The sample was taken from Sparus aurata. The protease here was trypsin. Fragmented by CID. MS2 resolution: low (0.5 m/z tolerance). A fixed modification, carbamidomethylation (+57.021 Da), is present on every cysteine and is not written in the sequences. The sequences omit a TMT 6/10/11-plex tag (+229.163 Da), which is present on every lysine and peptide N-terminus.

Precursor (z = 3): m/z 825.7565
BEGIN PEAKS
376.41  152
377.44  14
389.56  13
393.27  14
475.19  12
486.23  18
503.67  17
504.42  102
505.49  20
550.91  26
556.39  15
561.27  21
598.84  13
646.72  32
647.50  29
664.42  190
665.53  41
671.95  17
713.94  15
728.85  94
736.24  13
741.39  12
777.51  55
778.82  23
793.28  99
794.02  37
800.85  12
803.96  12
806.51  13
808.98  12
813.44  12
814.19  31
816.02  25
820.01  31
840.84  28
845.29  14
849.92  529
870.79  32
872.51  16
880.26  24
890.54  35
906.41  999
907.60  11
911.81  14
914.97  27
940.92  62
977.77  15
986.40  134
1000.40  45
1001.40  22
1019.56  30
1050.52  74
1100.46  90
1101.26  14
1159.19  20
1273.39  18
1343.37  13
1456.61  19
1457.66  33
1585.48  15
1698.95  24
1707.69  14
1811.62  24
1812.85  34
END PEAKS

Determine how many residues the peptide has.
It contains 17 residues.

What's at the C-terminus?
Lysine (K)

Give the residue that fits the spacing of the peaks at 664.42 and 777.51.
The match is leucine or isoleucine (L/I): gap 113.09, residue mass 113.08.

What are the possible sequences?
YYGGAEMVDQIELLCQK - 0.99

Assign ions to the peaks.
y1 at 376.41, y2 at 504.42, y3 at 664.42, y4 at 777.51, y5 at 890.54, y6 at 1019.56, b8 at 1100.46, b8++ at 550.91, b11++ at 728.85, b12++ at 793.28, b13 at 1698.95, b13++ at 849.92, b14++ at 906.41, b15++ at 986.40, b16++ at 1050.52, prec-H2O+++ at 820.01, y1 isotope at 377.44, y2 isotope at 505.49, y3 isotope at 665.53

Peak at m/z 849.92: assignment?
m/z 849.92 is b13++: the first 13 residues (YYGGAEMVDQIEL), charge 2+.

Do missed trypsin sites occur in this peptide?
Count: 0.

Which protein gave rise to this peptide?
Serine hydroxymethyltransferase (SHMT2, A0A671XUY7), residues 119 to 135.

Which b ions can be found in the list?
b8, b11, b12, b13, b14, b15 and b16.